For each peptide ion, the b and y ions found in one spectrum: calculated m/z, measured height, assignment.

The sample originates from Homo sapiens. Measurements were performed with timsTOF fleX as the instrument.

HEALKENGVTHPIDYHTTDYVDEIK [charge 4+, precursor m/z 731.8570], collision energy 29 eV
338.146 98 b3
451.230 64 b4
504.266 55 y4
540.278 73 b10^2
542.264 52 y9^2
608.807 78 b11^2
610.793 100 y10^2
692.325 54 y11^2
708.367 30 b6
713.875 76 b13^2
766.398 39 y6
771.389 49 b14^2
854.907 92 y14^2
881.425 41 y7
923.436 52 y15^2
982.473 52 y8
1052.005 68 y18^2
1083.521 22 y9
1216.607 45 b11

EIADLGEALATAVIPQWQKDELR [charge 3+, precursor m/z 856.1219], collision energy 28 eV
243.134 56 b2
429.198 100 b4
792.431 74 y13^2
984.531 63 y17^2
1013.042 83 y18^2
1069.584 38 y19^2
1196.623 35 b22^2
1312.701 68 y10

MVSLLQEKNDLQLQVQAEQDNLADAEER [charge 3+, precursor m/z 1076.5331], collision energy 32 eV
619.268 96 y5
672.375 71 b6
803.389 81 y7
970.020 100 b17^2
1032.459 72 y9
1269.647 24 b22^2

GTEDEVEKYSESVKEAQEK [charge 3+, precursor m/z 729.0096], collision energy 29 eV
604.294 37 y5
631.257 17 b6
732.389 41 y6
760.300 57 b7
777.886 100 y13^2
827.420 58 y14^2
1013.976 62 y17^2
1134.564 41 y10

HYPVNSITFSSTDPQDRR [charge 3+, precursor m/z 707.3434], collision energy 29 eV
301.130 100 b2
331.220 36 y2
611.294 35 b5
671.358 30 y5
698.326 40 b6
910.450 44 y16^2
991.982 49 y17^2
1233.590 33 b11

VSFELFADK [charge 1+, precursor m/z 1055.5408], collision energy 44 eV
262.140 93 y2
334.176 86 b3
463.219 97 b4
480.245 77 y4
593.329 74 y5
722.372 74 y6
723.371 86 b6
794.408 100 b7
909.435 82 b8

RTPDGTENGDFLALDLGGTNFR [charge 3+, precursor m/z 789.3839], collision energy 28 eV
322.187 21 y2
436.199 34 b8^2
436.230 3 y3
470.236 18 b4
496.762 15 y9^2
522.223 33 b10^2
532.280 36 y10^2
537.278 11 y4
588.822 30 y11^2
594.299 37 y5
595.757 77 b11^2
628.305 4 b6
651.321 100 y6
652.299 33 b12^2
687.818 46 b13^2
744.360 28 b14^2
748.381 21 y14^2
757.348 20 b7
764.405 62 y7
801.873 60 b15^2
858.415 26 b16^2
871.390 27 b8
879.432 30 y8
886.926 56 b17^2
915.437 20 b18^2
965.961 18 b19^2
992.516 12 y9
1022.982 31 b20^2
1043.439 22 b10
1063.553 16 y10
1096.516 31 b21^2
1176.637 12 y11
1190.507 17 b11
1303.591 15 b12

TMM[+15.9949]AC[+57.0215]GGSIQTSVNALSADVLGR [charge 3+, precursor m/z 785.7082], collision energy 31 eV
345.224 42 y3
380.131 66 b3
451.168 41 b4
451.259 90 y9^2
508.280 59 y10^2
559.320 54 y5
611.199 61 b5
630.357 63 y6
651.854 81 y13^2
668.220 43 b6
715.884 68 y14^2
717.389 77 y7
812.274 42 b8
830.473 100 y8
872.963 69 y18^2
901.510 63 y9
925.358 43 b9
952.978 72 y19^2
988.497 55 y20^2
1015.553 59 y10
1053.416 28 b10
1114.621 17 y11
1154.464 20 b11
1201.654 42 y12
1241.496 64 b12
1302.701 38 y13